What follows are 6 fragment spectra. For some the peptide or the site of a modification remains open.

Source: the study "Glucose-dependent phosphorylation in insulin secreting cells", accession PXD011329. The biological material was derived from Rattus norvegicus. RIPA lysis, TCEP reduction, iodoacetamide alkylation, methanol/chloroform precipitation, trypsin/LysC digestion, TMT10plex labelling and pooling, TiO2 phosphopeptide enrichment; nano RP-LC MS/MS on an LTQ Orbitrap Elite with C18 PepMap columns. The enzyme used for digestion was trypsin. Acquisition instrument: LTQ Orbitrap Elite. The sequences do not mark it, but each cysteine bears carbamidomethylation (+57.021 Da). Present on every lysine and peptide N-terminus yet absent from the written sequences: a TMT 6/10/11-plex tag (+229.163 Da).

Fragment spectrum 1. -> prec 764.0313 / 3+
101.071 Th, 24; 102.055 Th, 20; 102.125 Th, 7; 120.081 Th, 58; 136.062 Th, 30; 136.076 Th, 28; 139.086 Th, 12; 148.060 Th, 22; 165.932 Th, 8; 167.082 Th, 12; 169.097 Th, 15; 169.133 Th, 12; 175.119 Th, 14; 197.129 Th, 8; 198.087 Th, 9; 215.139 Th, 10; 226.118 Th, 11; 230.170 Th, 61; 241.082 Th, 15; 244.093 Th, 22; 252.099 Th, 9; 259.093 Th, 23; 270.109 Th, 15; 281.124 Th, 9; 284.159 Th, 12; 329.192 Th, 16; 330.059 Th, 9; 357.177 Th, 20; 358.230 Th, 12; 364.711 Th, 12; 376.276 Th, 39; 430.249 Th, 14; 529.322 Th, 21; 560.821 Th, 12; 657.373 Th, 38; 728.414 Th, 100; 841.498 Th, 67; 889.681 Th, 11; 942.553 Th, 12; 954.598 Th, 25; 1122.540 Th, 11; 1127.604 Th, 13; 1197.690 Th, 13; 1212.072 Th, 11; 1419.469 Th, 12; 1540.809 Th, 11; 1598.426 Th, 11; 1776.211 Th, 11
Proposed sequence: AEVQALLQDYVSTQS(+79.97)AEE, 30% or AEVQALLQDYVS(+79.97)TQSAEE, 25% or AEVQALLQDY(+79.97)VSTQSAEE, 25% or AEVQALLQDYVST(+79.97)QSAEE, 10%
Peak annotations (first sequence):
101.071 Th, 24 immonium Q; 102.055 Th, 20 immonium E; 102.125 Th, 7 unassigned; 120.081 Th, 58 unassigned; 136.062 Th, 30 unassigned; 136.076 Th, 28 immonium Y; 139.086 Th, 12 unassigned; 148.060 Th, 22 y1; 165.932 Th, 8 unassigned; 167.082 Th, 12 unassigned; 169.097 Th, 15 unassigned; 169.133 Th, 12 unassigned; 175.119 Th, 14 unassigned; 197.129 Th, 8 unassigned; 198.087 Th, 9 unassigned; 215.139 Th, 10 unassigned; 226.118 Th, 11 unassigned; 230.170 Th, 61 tag ion; 241.082 Th, 15 unassigned; 244.093 Th, 22 unassigned; 252.099 Th, 9 unassigned; 259.093 Th, 23 y2-H2O; 270.109 Th, 15 unassigned; 281.124 Th, 9 unassigned; 284.159 Th, 12 unassigned; 329.192 Th, 16 unassigned; 330.059 Th, 9 unassigned; 357.177 Th, 20 int EVQ; 358.230 Th, 12 unassigned; 364.711 Th, 12 unassigned; 376.276 Th, 39 unassigned; 430.249 Th, 14 b2; 529.322 Th, 21 b3; 560.821 Th, 12 unassigned; 657.373 Th, 38 b4; 728.414 Th, 100 b5; 841.498 Th, 67 b6; 889.681 Th, 11 unassigned; 942.553 Th, 12 unassigned; 954.598 Th, 25 b7; 1122.540 Th, 11 unassigned; 1127.604 Th, 13 unassigned; 1197.690 Th, 13 b9; 1212.072 Th, 11 unassigned; 1419.469 Th, 12 unassigned; 1540.809 Th, 11 unassigned; 1598.426 Th, 11 unassigned; 1776.211 Th, 11 unassigned

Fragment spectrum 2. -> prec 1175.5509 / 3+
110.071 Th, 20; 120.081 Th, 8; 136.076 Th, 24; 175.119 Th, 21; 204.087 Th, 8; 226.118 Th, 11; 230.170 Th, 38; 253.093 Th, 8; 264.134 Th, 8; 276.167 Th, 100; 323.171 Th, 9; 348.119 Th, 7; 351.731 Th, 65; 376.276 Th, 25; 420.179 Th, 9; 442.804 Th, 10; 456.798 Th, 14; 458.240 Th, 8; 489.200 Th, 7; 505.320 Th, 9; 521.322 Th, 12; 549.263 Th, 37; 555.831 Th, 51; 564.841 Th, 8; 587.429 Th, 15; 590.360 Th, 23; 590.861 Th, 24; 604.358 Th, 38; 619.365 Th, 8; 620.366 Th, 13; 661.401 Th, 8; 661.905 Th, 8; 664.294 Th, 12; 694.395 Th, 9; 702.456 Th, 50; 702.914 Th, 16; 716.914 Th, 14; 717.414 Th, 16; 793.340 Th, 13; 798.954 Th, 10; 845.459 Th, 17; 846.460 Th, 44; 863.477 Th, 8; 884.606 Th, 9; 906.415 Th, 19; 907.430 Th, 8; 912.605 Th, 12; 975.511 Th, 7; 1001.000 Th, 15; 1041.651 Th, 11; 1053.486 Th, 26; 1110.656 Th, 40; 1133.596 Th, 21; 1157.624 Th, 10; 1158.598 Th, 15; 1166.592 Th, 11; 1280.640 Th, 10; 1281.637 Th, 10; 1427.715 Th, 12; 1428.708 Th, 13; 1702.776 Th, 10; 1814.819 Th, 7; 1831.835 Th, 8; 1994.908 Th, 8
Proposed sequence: KDPLES(+79.97)PPQYECDFNLFLEDSADTR, 99%
PTMs: phosphorylation on S6 | Mass error: +1.4 ppm | Intensity explained: 57% | Species: Rattus norvegicus
Peak annotations:
110.071 Th, 20 unassigned; 120.081 Th, 8 immonium F; 136.076 Th, 24 immonium Y; 175.119 Th, 21 y1; 204.087 Th, 8 unassigned; 226.118 Th, 11 int PQ; 230.170 Th, 38 tag ion; 253.093 Th, 8 unassigned; 264.134 Th, 8 unassigned; 276.167 Th, 100 y2; 323.171 Th, 9 int PPQ; 348.119 Th, 7 unassigned; 351.731 Th, 65 b2++; 376.276 Th, 25 unassigned; 420.179 Th, 9 unassigned; 442.804 Th, 10 unassigned; 456.798 Th, 14 b4++; 458.240 Th, 8 unassigned; 489.200 Th, 7 unassigned; 505.320 Th, 9 unassigned; 521.322 Th, 12 b5++; 549.263 Th, 37 y5; 555.831 Th, 51 b6-H3PO4++; 564.841 Th, 8 unassigned; 587.429 Th, 15 b1; 590.360 Th, 23 unassigned; 590.861 Th, 24 unassigned; 604.358 Th, 38 b7-H3PO4++; 619.365 Th, 8 unassigned; 620.366 Th, 13 unassigned; 661.401 Th, 8 unassigned; 661.905 Th, 8 unassigned; 664.294 Th, 12 y6; 694.395 Th, 9 unassigned; 702.456 Th, 50 b2; 702.914 Th, 16 unassigned; 716.914 Th, 14 b9-H3PO4++; 717.414 Th, 16 b9-H3PO4++ iso1; 793.340 Th, 13 y7; 798.954 Th, 10 unassigned; 845.459 Th, 17 unassigned; 846.460 Th, 44 unassigned; 863.477 Th, 8 unassigned; 884.606 Th, 9 unassigned; 906.415 Th, 19 y8; 907.430 Th, 8 unassigned; 912.605 Th, 12 b4; 975.511 Th, 7 unassigned; 1001.000 Th, 15 unassigned; 1041.651 Th, 11 b5; 1053.486 Th, 26 y9; 1110.656 Th, 40 b6-H3PO4; 1133.596 Th, 21 unassigned; 1157.624 Th, 10 unassigned; 1158.598 Th, 15 unassigned; 1166.592 Th, 11 unassigned; 1280.640 Th, 10 unassigned; 1281.637 Th, 10 unassigned; 1427.715 Th, 12 unassigned; 1428.708 Th, 13 unassigned; 1702.776 Th, 10 unassigned; 1814.819 Th, 7 unassigned; 1831.835 Th, 8 unassigned; 1994.908 Th, 8 unassigned

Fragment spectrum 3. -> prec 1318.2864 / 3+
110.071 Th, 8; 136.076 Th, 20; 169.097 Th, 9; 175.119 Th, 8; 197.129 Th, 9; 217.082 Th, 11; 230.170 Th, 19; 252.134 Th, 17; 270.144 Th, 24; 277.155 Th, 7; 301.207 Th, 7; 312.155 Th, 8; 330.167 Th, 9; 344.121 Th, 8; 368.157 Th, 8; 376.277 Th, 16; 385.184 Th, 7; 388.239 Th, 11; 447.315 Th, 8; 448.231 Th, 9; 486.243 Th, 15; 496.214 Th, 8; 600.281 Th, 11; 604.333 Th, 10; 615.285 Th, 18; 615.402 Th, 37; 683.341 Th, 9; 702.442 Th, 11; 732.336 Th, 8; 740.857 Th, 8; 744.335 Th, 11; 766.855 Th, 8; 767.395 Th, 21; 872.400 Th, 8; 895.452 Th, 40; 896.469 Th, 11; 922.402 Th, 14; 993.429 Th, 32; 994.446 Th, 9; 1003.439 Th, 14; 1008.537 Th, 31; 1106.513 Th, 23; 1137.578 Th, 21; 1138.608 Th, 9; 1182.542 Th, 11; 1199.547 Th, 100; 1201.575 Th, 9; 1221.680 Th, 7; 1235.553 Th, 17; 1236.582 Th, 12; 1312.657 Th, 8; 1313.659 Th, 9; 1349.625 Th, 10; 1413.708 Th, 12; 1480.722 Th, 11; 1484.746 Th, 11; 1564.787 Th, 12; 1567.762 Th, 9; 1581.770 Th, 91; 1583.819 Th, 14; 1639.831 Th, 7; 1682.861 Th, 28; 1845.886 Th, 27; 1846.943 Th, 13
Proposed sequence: ASFS(+79.97)YGALENNDSISEIYTPATLPVMQEEHSSR, 98%
PTMs: phosphorylation on S4 | Mass error: +7.5 ppm | Intensity explained: 71% | Species: Rattus norvegicus
Peak annotations:
110.071 Th, 8 immonium H; 136.076 Th, 20 immonium Y; 169.097 Th, 9 int PA; 175.119 Th, 8 y1; 197.129 Th, 9 int PV; 217.082 Th, 11 int SE; 230.170 Th, 19 tag ion; 252.134 Th, 17 int TPA-H2O; 270.144 Th, 24 int TPA; 277.155 Th, 7 int IY; 301.207 Th, 7 b1; 312.155 Th, 8 int ISE-H2O; 330.167 Th, 9 int ISE; 344.121 Th, 8 int NND; 368.157 Th, 8 unassigned; 376.277 Th, 16 unassigned; 385.184 Th, 7 unassigned; 388.239 Th, 11 b2; 447.315 Th, 8 unassigned; 448.231 Th, 9 unassigned; 486.243 Th, 15 y4; 496.214 Th, 8 unassigned; 600.281 Th, 11 y10++; 604.333 Th, 10 b4-H3PO4; 615.285 Th, 18 y5; 615.402 Th, 37 unassigned; 683.341 Th, 9 unassigned; 702.442 Th, 11 unassigned; 732.336 Th, 8 unassigned; 740.857 Th, 8 unassigned; 744.335 Th, 11 y6; 766.855 Th, 8 unassigned; 767.395 Th, 21 b5-H3PO4; 872.400 Th, 8 y7; 895.452 Th, 40 b7-H3PO4; 896.469 Th, 11 unassigned; 922.402 Th, 14 b6; 993.429 Th, 32 b7; 994.446 Th, 9 unassigned; 1003.439 Th, 14 y8; 1008.537 Th, 31 b8-H3PO4; 1106.513 Th, 23 b8; 1137.578 Th, 21 b9-H3PO4; 1138.608 Th, 9 unassigned; 1182.542 Th, 11 y10-NH3; 1199.547 Th, 100 y10; 1201.575 Th, 9 unassigned; 1221.680 Th, 7 unassigned; 1235.553 Th, 17 b9; 1236.582 Th, 12 y22-H2O++; 1312.657 Th, 8 y11; 1313.659 Th, 9 y11 iso1; 1349.625 Th, 10 unassigned; 1413.708 Th, 12 unassigned; 1480.722 Th, 11 y26++; 1484.746 Th, 11 unassigned; 1564.787 Th, 12 unassigned; 1567.762 Th, 9 unassigned; 1581.770 Th, 91 y14; 1583.819 Th, 14 unassigned; 1639.831 Th, 7 unassigned; 1682.861 Th, 28 unassigned; 1845.886 Th, 27 y16; 1846.943 Th, 13 unassigned

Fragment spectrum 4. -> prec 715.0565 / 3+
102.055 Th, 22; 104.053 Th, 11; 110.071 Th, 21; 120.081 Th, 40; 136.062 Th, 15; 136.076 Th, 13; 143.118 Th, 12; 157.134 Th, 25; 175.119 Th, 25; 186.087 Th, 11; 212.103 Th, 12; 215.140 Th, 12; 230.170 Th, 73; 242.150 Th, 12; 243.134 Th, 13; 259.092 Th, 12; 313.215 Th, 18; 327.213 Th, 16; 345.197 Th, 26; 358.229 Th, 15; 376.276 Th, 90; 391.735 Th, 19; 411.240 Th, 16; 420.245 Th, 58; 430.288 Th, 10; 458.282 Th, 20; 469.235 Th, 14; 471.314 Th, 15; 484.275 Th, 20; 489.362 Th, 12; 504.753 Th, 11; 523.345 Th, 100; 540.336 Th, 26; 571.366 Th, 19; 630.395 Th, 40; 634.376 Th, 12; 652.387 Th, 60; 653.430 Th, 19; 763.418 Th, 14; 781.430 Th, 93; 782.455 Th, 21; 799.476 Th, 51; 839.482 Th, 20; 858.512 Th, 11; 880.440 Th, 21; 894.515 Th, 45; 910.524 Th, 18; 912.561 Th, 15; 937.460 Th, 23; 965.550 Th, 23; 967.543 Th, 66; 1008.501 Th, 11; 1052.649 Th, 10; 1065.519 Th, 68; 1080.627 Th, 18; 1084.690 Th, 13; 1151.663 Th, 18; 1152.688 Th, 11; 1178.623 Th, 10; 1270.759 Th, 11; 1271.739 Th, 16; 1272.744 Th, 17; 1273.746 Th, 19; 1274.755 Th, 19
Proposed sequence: QLS(+79.97)LEGAGLAIEEFK, 99%
PTMs: phosphorylation on S3 | Mass error: +4.5 ppm | Intensity explained: 60% | Species: Rattus norvegicus
Peak annotations:
102.055 Th, 22 immonium E; 104.053 Th, 11 unassigned; 110.071 Th, 21 unassigned; 120.081 Th, 40 immonium F; 136.062 Th, 15 unassigned; 136.076 Th, 13 unassigned; 143.118 Th, 12 unassigned; 157.134 Th, 25 unassigned; 175.119 Th, 25 unassigned; 186.087 Th, 11 int GAG; 212.103 Th, 12 unassigned; 215.140 Th, 12 int LE-CO; 230.170 Th, 73 tag ion; 242.150 Th, 12 int AGL; 243.134 Th, 13 int LE; 259.092 Th, 12 int EE; 313.215 Th, 18 unassigned; 327.213 Th, 16 unassigned; 345.197 Th, 26 unassigned; 358.229 Th, 15 b1; 376.276 Th, 90 y1; 391.735 Th, 19 unassigned; 411.240 Th, 16 unassigned; 420.245 Th, 58 unassigned; 430.288 Th, 10 unassigned; 458.282 Th, 20 unassigned; 469.235 Th, 14 unassigned; 471.314 Th, 15 b2; 484.275 Th, 20 unassigned; 489.362 Th, 12 unassigned; 504.753 Th, 11 unassigned; 523.345 Th, 100 y2; 540.336 Th, 26 b3-H3PO4; 571.366 Th, 19 unassigned; 630.395 Th, 40 unassigned; 634.376 Th, 12 y3-H2O; 652.387 Th, 60 y3; 653.430 Th, 19 unassigned; 763.418 Th, 14 y4-H2O; 781.430 Th, 93 y4; 782.455 Th, 21 b5-H3PO4; 799.476 Th, 51 unassigned; 839.482 Th, 20 b6-H3PO4; 858.512 Th, 11 unassigned; 880.440 Th, 21 b5; 894.515 Th, 45 y5; 910.524 Th, 18 b7-H3PO4; 912.561 Th, 15 unassigned; 937.460 Th, 23 b6; 965.550 Th, 23 y6; 967.543 Th, 66 b8-H3PO4; 1008.501 Th, 11 b7; 1052.649 Th, 10 unassigned; 1065.519 Th, 68 b8; 1080.627 Th, 18 b9-H3PO4; 1084.690 Th, 13 unassigned; 1151.663 Th, 18 b10-H3PO4; 1152.688 Th, 11 unassigned; 1178.623 Th, 10 unassigned; 1270.759 Th, 11 unassigned; 1271.739 Th, 16 unassigned; 1272.744 Th, 17 unassigned; 1273.746 Th, 19 unassigned; 1274.755 Th, 19 unassigned

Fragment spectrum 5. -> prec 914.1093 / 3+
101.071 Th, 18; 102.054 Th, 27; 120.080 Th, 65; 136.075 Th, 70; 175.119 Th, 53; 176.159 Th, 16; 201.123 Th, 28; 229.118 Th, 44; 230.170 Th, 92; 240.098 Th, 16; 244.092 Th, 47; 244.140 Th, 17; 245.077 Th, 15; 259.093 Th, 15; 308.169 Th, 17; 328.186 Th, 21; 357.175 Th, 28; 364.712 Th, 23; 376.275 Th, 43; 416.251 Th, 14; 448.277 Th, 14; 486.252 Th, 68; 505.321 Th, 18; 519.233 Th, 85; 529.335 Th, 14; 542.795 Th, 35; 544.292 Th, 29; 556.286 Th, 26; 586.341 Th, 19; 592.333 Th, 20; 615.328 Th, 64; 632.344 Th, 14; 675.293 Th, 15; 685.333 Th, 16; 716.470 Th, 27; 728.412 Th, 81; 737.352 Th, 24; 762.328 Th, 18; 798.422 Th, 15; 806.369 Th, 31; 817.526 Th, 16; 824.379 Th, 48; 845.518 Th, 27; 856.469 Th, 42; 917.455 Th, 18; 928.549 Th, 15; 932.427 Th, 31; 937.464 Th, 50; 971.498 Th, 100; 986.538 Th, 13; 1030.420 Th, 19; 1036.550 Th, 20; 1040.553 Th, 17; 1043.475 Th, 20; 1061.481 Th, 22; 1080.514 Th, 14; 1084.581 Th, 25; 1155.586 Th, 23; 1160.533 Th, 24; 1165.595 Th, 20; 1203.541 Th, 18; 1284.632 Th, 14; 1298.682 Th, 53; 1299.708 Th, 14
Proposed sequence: EGQALQDLVDLAVEGLSSS(+79.97)PCSR, 75% or EGQALQDLVDLAVEGLSS(+79.97)SPCSR, 20%
Peak annotations (first sequence):
101.071 Th, 18 immonium Q; 102.054 Th, 27 immonium E; 120.080 Th, 65 unassigned; 136.075 Th, 70 unassigned; 175.119 Th, 53 y1; 176.159 Th, 16 unassigned; 201.123 Th, 28 unassigned; 229.118 Th, 44 unassigned; 230.170 Th, 92 tag ion; 240.098 Th, 16 unassigned; 244.092 Th, 47 unassigned; 244.140 Th, 17 y2-H2O; 245.077 Th, 15 unassigned; 259.093 Th, 15 unassigned; 308.169 Th, 17 unassigned; 328.186 Th, 21 int DLV; 357.175 Th, 28 int LQD; 364.712 Th, 23 unassigned; 376.275 Th, 43 unassigned; 416.251 Th, 14 unassigned; 448.277 Th, 14 unassigned; 486.252 Th, 68 unassigned; 505.321 Th, 18 unassigned; 519.233 Th, 85 y4; 529.335 Th, 14 unassigned; 542.795 Th, 35 unassigned; 544.292 Th, 29 b3; 556.286 Th, 26 unassigned; 586.341 Th, 19 unassigned; 592.333 Th, 20 unassigned; 615.328 Th, 64 b4; 632.344 Th, 14 unassigned; 675.293 Th, 15 y6-H3PO4; 685.333 Th, 16 unassigned; 716.470 Th, 27 unassigned; 728.412 Th, 81 b5; 737.352 Th, 24 unassigned; 762.328 Th, 18 unassigned; 798.422 Th, 15 unassigned; 806.369 Th, 31 unassigned; 817.526 Th, 16 unassigned; 824.379 Th, 48 unassigned; 845.518 Th, 27 unassigned; 856.469 Th, 42 b6; 917.455 Th, 18 unassigned; 928.549 Th, 15 unassigned; 932.427 Th, 31 y9-H3PO4; 937.464 Th, 50 unassigned; 971.498 Th, 100 b7; 986.538 Th, 13 unassigned; 1030.420 Th, 19 unassigned; 1036.550 Th, 20 unassigned; 1040.553 Th, 17 unassigned; 1043.475 Th, 20 unassigned; 1061.481 Th, 22 unassigned; 1080.514 Th, 14 unassigned; 1084.581 Th, 25 b8; 1155.586 Th, 23 unassigned; 1160.533 Th, 24 y11-H3PO4; 1165.595 Th, 20 unassigned; 1203.541 Th, 18 unassigned; 1284.632 Th, 14 unassigned; 1298.682 Th, 53 b10; 1299.708 Th, 14 unassigned

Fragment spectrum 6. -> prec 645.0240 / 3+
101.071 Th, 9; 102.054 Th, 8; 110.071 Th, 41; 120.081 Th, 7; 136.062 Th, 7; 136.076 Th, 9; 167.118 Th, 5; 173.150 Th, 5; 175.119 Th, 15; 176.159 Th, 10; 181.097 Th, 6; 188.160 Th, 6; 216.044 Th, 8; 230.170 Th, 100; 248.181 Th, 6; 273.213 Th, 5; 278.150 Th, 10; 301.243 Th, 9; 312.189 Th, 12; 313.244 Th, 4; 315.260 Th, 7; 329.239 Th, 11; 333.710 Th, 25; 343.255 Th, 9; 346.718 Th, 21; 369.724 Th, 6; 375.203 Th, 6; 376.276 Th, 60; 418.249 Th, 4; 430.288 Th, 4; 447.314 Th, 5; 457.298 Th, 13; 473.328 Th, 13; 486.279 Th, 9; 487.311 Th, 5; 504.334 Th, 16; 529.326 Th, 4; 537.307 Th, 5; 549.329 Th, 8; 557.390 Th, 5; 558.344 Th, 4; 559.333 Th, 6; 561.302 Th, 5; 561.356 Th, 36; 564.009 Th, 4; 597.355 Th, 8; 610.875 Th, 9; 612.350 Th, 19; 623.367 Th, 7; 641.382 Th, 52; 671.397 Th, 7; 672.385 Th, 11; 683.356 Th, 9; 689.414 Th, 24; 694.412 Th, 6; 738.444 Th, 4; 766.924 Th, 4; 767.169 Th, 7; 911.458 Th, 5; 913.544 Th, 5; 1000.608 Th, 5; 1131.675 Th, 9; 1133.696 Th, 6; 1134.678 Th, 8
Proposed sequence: VQTT(+79.97)PPPTIQGQK, 98%
PTMs: phosphorylation on T4 | Mass error: +0.7 ppm | Intensity explained: 49%
Peak annotations:
101.071 Th, 9 immonium Q; 102.054 Th, 8 unassigned; 110.071 Th, 41 unassigned; 120.081 Th, 7 unassigned; 136.062 Th, 7 unassigned; 136.076 Th, 9 unassigned; 167.118 Th, 5 unassigned; 173.150 Th, 5 unassigned; 175.119 Th, 15 unassigned; 176.159 Th, 10 unassigned; 181.097 Th, 6 unassigned; 188.160 Th, 6 unassigned; 216.044 Th, 8 unassigned; 230.170 Th, 100 tag ion; 248.181 Th, 6 unassigned; 273.213 Th, 5 unassigned; 278.150 Th, 10 unassigned; 301.243 Th, 9 a1; 312.189 Th, 12 int PTI; 313.244 Th, 4 unassigned; 315.260 Th, 7 unassigned; 329.239 Th, 11 b1; 333.710 Th, 25 unassigned; 343.255 Th, 9 unassigned; 346.718 Th, 21 unassigned; 369.724 Th, 6 unassigned; 375.203 Th, 6 unassigned; 376.276 Th, 60 y1; 418.249 Th, 4 unassigned; 430.288 Th, 4 unassigned; 447.314 Th, 5 unassigned; 457.298 Th, 13 b2; 473.328 Th, 13 unassigned; 486.279 Th, 9 unassigned; 487.311 Th, 5 y2-NH3; 504.334 Th, 16 y2; 529.326 Th, 4 unassigned; 537.307 Th, 5 int PPTIQ; 549.329 Th, 8 y8++; 557.390 Th, 5 unassigned; 558.344 Th, 4 b3; 559.333 Th, 6 unassigned; 561.302 Th, 5 unassigned; 561.356 Th, 36 y3; 564.009 Th, 4 unassigned; 597.355 Th, 8 unassigned; 610.875 Th, 9 unassigned; 612.350 Th, 19 unassigned; 623.367 Th, 7 unassigned; 641.382 Th, 52 b4-H3PO4; 671.397 Th, 7 unassigned; 672.385 Th, 11 y4-NH3; 683.356 Th, 9 unassigned; 689.414 Th, 24 y4; 694.412 Th, 6 unassigned; 738.444 Th, 4 unassigned; 766.924 Th, 4 unassigned; 767.169 Th, 7 unassigned; 911.458 Th, 5 unassigned; 913.544 Th, 5 unassigned; 1000.608 Th, 5 y7; 1131.675 Th, 9 unassigned; 1133.696 Th, 6 unassigned; 1134.678 Th, 8 unassigned